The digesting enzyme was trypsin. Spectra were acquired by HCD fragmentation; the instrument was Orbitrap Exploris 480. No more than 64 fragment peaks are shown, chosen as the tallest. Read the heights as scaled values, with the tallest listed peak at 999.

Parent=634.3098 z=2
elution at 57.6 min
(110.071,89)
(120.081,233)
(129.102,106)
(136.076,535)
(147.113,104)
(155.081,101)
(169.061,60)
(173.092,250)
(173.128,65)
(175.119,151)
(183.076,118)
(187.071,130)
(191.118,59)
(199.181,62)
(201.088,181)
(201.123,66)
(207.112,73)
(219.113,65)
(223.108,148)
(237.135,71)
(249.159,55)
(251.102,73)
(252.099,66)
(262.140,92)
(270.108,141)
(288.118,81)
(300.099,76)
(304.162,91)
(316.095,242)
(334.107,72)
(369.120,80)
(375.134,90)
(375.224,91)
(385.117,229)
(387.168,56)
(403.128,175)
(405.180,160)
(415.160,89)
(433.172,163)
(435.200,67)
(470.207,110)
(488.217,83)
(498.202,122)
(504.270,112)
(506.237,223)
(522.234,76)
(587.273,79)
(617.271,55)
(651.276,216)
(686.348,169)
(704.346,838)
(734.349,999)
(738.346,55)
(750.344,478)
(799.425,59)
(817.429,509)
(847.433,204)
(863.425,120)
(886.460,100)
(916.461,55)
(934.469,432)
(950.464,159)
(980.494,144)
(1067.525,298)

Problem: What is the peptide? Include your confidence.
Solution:
- EASYIAEELDK (0.99)

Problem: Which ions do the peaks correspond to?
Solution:
y_1-H2O 129.102
imm Y 136.076
y_1 147.113
a_2 173.092
b_2-H2O 183.076
b_2 201.088
y_2 262.140
b_3-H2O 270.108
b_3 288.118
y_3 375.224
b_4-H2O 433.172
y_4 504.270
y_6 704.346
y_7-H2O 799.425
y_7 817.429
y_8 980.494
y_9 1067.525
Probable co-eluting peptide: EGMSIVEAM[+15.9949]ER (2+), giving y_1 175.119, b_2 187.071, y_2 304.162, y_4 522.234, y_5 651.276, y_6 750.344, y_7 863.425, y_8 950.464